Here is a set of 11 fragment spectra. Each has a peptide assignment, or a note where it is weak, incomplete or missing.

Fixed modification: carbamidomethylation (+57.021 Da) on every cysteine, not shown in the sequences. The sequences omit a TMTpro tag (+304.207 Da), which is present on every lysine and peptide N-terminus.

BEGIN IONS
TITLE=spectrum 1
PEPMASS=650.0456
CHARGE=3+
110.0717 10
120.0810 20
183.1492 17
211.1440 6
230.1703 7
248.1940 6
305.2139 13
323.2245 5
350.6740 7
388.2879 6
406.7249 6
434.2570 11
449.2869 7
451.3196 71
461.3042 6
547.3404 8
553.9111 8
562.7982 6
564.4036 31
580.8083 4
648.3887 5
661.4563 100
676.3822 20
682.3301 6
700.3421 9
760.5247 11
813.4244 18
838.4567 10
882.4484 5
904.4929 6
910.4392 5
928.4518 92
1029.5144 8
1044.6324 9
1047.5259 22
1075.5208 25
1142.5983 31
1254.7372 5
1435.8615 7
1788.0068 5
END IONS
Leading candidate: EIELDFIVPLK with an aluminium ion in place of three protons (+23.958 Da); the site is not settled, 0.90
From protein: Titin (TTN, A0A9F5I8Y1)
What each peak is:
451.3196: y1
564.4036: y2
661.4563: y3
760.5247: y4
434.2570: b1
547.3404: b2
700.3421: b3
813.4244: b4
928.4518: b5
1075.5208: b6
682.3301: b3-H2O
910.4392: b5-H2O
1047.5259: a6
183.1492: internal PL-CO
211.1440: internal PL
120.0810: Imm-F
305.2139: whole tag

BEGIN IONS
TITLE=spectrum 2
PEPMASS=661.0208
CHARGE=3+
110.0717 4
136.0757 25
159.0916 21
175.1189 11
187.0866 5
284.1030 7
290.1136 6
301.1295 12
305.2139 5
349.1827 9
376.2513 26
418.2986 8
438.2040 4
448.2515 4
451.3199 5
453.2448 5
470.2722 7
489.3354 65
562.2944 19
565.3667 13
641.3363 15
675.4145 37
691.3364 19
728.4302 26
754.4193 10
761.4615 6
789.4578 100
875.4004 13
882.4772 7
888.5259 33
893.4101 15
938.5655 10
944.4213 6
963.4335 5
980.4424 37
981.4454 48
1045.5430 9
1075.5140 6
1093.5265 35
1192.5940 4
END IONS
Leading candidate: AIWNVISW(ox)ENVSSR, 0.90
Calculated monoisotopic mass: 1980.0390 Da | Bonds covered: 12 of 13 | From protein: Superoxide dismutase (SOD2, A0A9F2R8W7) | Residues whose order the peaks leave open: none
What each peak is:
175.1189: y1
349.1827: y3
448.2515: y4
562.2944: y5
691.3364: y6
893.4101: y7
980.4424: y8
1093.5265: y9
1192.5940: y10
376.2513: b1
489.3354: b2
675.4145: b3
789.4578: b4
888.5259: b5
875.4004: y7-H2O
438.2040: y7-H2O^2
1075.5140: y9-H2O
761.4615: a4
290.1136: internal SW(ox)
301.1295: internal WN
159.0916: Imm-W
305.2139: whole tag

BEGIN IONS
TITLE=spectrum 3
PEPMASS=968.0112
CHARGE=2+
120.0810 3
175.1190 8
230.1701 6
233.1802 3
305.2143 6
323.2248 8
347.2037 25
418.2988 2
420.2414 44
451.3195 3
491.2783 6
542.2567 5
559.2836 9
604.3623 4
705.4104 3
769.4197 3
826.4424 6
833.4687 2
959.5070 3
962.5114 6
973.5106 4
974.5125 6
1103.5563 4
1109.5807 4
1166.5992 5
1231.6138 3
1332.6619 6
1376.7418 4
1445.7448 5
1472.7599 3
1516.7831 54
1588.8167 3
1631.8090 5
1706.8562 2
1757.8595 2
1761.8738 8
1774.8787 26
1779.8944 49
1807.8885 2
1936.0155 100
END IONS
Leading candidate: N(deam)ALTQEFGPIPDTAR, 0.99
Calculated monoisotopic mass: 1934.0070 Da | Bonds covered: 11 of 14 | From protein: Aconitate hydratase, mitochondrial (ACO2, A0A9F2KV47) | Residues whose order the peaks leave open: P9-I10, P11-D12, T13-A14
What each peak is:
175.1190: y1
347.2037: y3
559.2836: y5
769.4197: y7
826.4424: y8
973.5106: y9
420.2414: b1
491.2783: b2
604.3623: b3
705.4104: b4
833.4687: b5
962.5114: b6
1109.5807: b7
1166.5992: b8
1376.7418: b10
1588.8167: b12
542.2567: y5-NH3
120.0810: Imm-F
305.2143: whole tag

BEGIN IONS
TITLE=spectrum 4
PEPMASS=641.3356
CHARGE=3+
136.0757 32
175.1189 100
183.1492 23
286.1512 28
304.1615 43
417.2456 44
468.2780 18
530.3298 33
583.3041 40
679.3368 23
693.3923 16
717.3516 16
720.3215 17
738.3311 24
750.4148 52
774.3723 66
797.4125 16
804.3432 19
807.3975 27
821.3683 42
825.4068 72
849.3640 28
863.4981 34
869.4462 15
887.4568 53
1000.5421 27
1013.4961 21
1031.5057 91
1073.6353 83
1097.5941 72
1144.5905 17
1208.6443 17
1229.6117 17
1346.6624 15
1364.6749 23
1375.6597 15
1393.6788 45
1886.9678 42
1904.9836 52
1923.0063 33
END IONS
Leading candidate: no peptide assigned

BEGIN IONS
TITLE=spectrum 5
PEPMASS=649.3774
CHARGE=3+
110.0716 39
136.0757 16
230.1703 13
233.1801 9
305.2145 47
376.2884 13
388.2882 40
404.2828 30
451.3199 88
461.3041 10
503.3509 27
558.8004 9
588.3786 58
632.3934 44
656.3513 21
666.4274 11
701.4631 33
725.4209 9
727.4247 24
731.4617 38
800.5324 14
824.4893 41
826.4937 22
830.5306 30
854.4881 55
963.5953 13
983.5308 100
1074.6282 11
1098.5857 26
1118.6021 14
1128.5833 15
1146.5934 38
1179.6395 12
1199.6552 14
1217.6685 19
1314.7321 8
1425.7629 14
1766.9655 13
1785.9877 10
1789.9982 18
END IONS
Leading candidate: VVEVVEYVLHK + an aluminium ion in place of three protons (+23.958 Da) (site open), 0.90
From protein: Alpha-2-HS-glycoprotein (AHSG, A0A9F2WAQ5)
What each peak is:
451.3199: y1
588.3786: y2
701.4631: y3
800.5324: y4
963.5953: y5
558.8004: y6^2
1314.7321: y8
404.2828: b1
503.3509: b2
632.3934: b3
731.4617: b4
830.5306: b5
983.5308: b6
1146.5934: b7
1098.5857: y6-H2O
1425.7629: y9-H2O
1128.5833: b7-H2O
376.2884: a1
1118.6021: a7
110.0716: Imm-H
136.0757: Imm-Y
305.2145: whole tag

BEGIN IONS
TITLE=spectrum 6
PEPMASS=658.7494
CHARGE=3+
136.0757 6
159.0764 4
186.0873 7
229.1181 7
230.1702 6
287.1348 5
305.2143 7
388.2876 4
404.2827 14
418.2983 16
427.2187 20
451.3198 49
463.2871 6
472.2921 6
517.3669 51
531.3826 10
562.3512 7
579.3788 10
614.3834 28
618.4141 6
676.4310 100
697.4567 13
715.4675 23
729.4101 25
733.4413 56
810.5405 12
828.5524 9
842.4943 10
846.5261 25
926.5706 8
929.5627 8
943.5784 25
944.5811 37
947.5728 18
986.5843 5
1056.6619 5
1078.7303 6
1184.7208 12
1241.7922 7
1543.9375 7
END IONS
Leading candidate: VLPTIDLAGIPQK with an M+1 precursor, 0.99
Calculated monoisotopic mass: 1972.2218 Da | Bonds covered: 10 of 12 | From protein: Titin (TTN, A0A9F5I8Y1) | Residues whose order the peaks leave open: P3-T4, A8-G9
What each peak is:
451.3198: y1
579.3788: y2
676.4310: y3
404.2827: b1
517.3669: b2
715.4675: b4
828.5524: b5
943.5784: b6
1056.6619: b7
1184.7208: b9
562.3512: y2-NH3
697.4567: b4-H2O
810.5405: b5-H2O
229.1181: internal ID
427.2187: internal PTID
305.2143: whole tag
944.5811: b6 iso1

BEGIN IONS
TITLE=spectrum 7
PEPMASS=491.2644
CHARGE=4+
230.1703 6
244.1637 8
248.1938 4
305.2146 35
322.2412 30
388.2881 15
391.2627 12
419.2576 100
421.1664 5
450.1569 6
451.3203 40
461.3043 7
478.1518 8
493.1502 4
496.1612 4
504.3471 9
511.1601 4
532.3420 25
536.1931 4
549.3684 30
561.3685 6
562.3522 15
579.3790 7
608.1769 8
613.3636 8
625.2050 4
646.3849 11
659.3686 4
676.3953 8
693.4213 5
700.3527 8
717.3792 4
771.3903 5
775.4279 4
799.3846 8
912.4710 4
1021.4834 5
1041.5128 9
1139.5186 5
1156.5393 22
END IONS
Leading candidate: NINEIEDLNQK and an aluminium ion in place of three protons (+23.958 Da), position not fixed by the fragments, 0.90
From protein: Troponin I, cardiac muscle (TNNI3, A0A9F2WJI2)
What each peak is:
451.3203: y1
579.3790: y2
693.4213: y3
419.2576: b1
532.3420: b2
646.3849: b3
799.3846: b4
912.4710: b5
1041.5128: b6
1156.5393: b7
561.3685: y2-H2O
562.3522: y2-NH3
676.3953: y3-NH3
1139.5186: b7-NH3
391.2627: a1
504.3471: a2
771.3903: a4
511.1601: internal E(al)IED
305.2146: whole tag

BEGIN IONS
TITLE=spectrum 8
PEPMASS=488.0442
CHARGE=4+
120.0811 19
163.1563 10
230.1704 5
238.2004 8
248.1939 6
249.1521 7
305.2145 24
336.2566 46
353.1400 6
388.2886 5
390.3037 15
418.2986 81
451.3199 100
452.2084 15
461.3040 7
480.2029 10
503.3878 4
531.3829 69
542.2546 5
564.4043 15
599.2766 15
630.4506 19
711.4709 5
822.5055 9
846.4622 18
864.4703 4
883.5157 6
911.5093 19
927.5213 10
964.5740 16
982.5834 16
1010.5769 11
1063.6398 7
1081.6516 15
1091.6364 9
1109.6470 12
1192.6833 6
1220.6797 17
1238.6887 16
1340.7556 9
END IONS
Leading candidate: unidentified

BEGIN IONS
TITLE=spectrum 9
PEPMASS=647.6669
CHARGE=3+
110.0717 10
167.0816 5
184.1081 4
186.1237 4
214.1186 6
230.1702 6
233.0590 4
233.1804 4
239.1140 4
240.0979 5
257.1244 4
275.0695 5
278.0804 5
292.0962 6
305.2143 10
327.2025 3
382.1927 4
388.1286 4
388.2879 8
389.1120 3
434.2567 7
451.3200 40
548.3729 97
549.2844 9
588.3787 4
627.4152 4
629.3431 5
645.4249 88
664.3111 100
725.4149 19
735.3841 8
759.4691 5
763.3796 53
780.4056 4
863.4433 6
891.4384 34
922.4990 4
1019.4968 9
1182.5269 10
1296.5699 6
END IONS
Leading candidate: EDDVQQM(diox)NPPK, 0.90
Calculated monoisotopic mass: 1939.9806 Da | Bonds covered: 10 of 10 | From protein: Myosin heavy chain, cardiac muscle isoform isoform X3 (LOC103050634, A0A9F2QWV4) | Residues whose order the peaks leave open: none
What each peak is:
451.3200: y1
548.3729: y2
645.4249: y3
759.4691: y4
922.4990: y5
434.2567: b1
549.2844: b2
664.3111: b3
763.3796: b4
891.4384: b5
1019.4968: b6
1182.5269: b7
1296.5699: b8
627.4152: y3-H2O
735.3841: a4
863.4433: a5
257.1244: internal QQ
278.0804: internal M(diox)N
292.0962: internal QM(diox)
305.2143: whole tag

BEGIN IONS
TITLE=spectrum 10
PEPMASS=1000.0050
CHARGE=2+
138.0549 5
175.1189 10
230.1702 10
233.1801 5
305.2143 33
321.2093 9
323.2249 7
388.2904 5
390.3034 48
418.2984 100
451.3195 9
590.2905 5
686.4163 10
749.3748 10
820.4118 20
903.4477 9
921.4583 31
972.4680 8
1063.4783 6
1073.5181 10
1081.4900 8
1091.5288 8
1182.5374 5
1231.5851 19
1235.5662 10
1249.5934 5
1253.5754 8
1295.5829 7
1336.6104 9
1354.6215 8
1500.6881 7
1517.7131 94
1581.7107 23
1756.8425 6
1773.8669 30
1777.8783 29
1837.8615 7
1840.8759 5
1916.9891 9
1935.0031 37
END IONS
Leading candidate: IPGNW(ox)FQM(ox)VSAQER, 0.30; else IP(ox)GNW(ox)FQMVSAQER, 0.05; else something else, 0.65
What each peak is (first sequence):
175.1189: y1
590.2905: y5
1581.7107: y13
418.2984: b1
686.4163: b4
1249.5934: y10-CH4SO
1295.5829: y10-H2O
1517.7131: y13-CH4SO
390.3034: a1
305.2143: whole tag

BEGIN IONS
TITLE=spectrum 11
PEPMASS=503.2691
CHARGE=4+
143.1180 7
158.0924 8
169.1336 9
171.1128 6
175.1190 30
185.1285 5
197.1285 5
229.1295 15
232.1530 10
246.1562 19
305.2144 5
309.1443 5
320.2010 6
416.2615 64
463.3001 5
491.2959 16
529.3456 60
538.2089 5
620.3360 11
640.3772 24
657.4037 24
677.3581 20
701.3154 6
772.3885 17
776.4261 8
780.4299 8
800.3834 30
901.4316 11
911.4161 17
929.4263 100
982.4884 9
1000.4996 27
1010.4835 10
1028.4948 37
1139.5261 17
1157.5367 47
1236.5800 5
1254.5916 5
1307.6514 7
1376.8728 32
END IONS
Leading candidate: WEGVEVEPVQLAVAR plus an aluminium ion in place of three protons (+23.958 Da), site not determined, 0.90
What each peak is:
175.1190: y1
246.1562: y2
416.2615: y4
529.3456: y5
657.4037: y6
491.2959: b1
620.3360: b2
677.3581: b3
776.4261: b4
929.4263: b5
1028.4948: b6
1157.5367: b7
1254.5916: b8
158.0924: y1-NH3
229.1295: y2-NH3
640.3772: y6-NH3
911.4161: b5-H2O
1010.4835: b6-H2O
1139.5261: b7-H2O
1236.5800: b8-H2O
463.3001: a1
901.4316: a5
1000.4996: a6
143.1180: internal AV-CO
169.1336: internal PV-CO
171.1128: internal AV
185.1285: internal LA
197.1285: internal PV
305.2144: whole tag

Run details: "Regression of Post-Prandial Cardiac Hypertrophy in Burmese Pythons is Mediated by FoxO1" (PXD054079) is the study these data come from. Origin (species): Python bivittatus. For digestion, trypsin was used. Which instrument? Q Exactive HF-X. Note that fragments of known charge are reported as if singly charged.